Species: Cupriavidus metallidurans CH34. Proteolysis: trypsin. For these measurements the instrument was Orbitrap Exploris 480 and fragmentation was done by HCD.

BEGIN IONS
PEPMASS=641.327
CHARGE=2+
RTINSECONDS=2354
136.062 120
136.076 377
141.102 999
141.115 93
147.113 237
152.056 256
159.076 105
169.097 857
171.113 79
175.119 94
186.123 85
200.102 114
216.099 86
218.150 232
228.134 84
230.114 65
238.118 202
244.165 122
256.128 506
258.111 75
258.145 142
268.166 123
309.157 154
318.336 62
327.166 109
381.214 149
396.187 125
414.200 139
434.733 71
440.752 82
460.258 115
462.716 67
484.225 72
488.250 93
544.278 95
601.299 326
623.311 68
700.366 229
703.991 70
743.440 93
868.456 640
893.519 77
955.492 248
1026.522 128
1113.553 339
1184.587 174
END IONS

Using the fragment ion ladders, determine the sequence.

The neutral mass calculated from the precursor m/z 641.327 and charge 2+ is 1280.639 Da.

y fragments, read from the C-terminus, starting with one water and one proton (19.018):
y1 147.113: +128.095 = K
y2 218.150: +71.037 = A
y3 381.214: +163.064 = Y
y4 544.278: +163.064 = Y
y5 601.299: +57.021 = G
y6 700.366: +99.067 = V
y8 868.456: +168.090 = a gap (could be A + P, in either order)
y9 955.492: +87.036 = S
y10 1026.522: +71.030 = A
y11 1113.553: +87.031 = S
y12 1184.587: +71.034 = A
Final y -> MH+: 97.06 = P

b series, N-terminal end first, starting from the mass of a proton (1.007):
b2 169.097: +168.090 = a gap (could be A + P, in either order)
b3 256.128: +87.031 = S
b4 327.166: +71.038 = A
b5 414.200: +87.034 = S

So far the sequence reads PASAS(168.090 Da)VGYYAK, with masses in place of the unread parts.

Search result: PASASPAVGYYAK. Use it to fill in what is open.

- PA: calculated 168.090, observed 168.090
The whole peptide comes to 1280.640 Da, against 1280.639 measured.

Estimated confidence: very strong, 99%
Annotated peaks: a2 (141.102); b2 (169.097); y8 (868.456); b3 (256.128); imm(Y) (136.076); y11 (1113.553); y5 (601.299); y9 (955.492); y1 (147.113); y2 (218.150); y6 (700.366); b3-18 (238.118); y12 (1184.587); b4-18 (309.157); y3 (381.214); b5 (414.200); y10 (1026.522); b5-18 (396.187); PAV internal (268.166); b4 (327.166); AS internal (159.076); y4 (544.278); PAVGY internal (488.250); a3 (228.134); AV internal (171.113); y8^2 (434.733); ASA internal (230.114)